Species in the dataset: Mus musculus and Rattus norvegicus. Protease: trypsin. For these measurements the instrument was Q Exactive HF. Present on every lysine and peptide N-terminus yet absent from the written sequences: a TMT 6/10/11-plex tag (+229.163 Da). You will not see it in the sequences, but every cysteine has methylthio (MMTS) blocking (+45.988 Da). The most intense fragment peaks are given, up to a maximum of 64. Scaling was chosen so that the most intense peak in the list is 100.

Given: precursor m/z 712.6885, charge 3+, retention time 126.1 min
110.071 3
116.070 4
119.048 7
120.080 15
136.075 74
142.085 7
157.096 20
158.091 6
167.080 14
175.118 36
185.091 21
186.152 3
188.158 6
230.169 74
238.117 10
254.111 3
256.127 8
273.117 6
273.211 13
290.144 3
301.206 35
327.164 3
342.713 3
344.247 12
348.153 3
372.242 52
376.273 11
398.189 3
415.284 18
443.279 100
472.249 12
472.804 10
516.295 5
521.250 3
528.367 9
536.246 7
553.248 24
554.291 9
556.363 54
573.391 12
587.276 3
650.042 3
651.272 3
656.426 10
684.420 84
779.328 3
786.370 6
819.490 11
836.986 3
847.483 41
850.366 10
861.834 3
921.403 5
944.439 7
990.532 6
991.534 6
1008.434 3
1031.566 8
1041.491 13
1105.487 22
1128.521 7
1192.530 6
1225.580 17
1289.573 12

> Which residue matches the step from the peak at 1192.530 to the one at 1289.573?
Gap 97.043: proline (P), residue mass 97.053.

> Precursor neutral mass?
Using (m/z − 1.00728) × 3, the mass is 2135.044 Da.

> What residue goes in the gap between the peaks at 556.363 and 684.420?
A gap of 128.057 fits glutamine (Q), residue mass 128.059.

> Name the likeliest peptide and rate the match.
AAALQYPSPSAAQDM[Oxidation]VDR
Conf.: 99%

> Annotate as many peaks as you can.
443.279 [b3], 684.420 [b5], 136.075 [imm. Y], 230.169 [cleaved tag], 556.363 [b4], 372.242 [b2], 847.483 [b6], 175.118 [y1], 301.206 [b1], 553.248 [y10 2+], 1105.487 [y10], 185.091 [PS internal], 157.096 [PS-CO internal], 415.284 [a3], 1225.580 [y12-CH4SO], 167.080 [PS-H2O internal], 1041.491 [y10-CH4SO], 273.211 [a1], 472.249 [y4-CH4SO], 1289.573 [y12], 344.247 [a2], 819.490 [a6], 850.366 [y7], 238.117 [PSA-H2O internal], 656.426 [a5], 528.367 [a4], 1031.566 [b8], 256.127 [PSA internal], 944.439 [y9-CH4SO], 1128.521 [y11-CH4SO], 536.246 [y4], 158.091 [y1-NH3], 786.370 [y7-CH4SO], 1192.530 [y11], 273.117 [y2-NH3], 921.403 [y8], 1008.434 [y9], 521.250 [y10-CH4SO 2+], 651.272 [y5], 587.276 [y5-CH4SO], 290.144 [y2], 779.328 [y6], 327.164 [PSAA internal], 348.153 [YPS internal]

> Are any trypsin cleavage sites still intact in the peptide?
No missed cleavages.

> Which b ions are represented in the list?
b1, b2, b3, b4, b5, b6 and b8.

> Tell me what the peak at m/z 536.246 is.
The ion y4 accounts for m/z 536.246: the last 4 residues (MVDR), charge 1+.

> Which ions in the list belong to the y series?
y1, y2, y4, y5, y6, y7, y8, y9, y10, y11 and y12.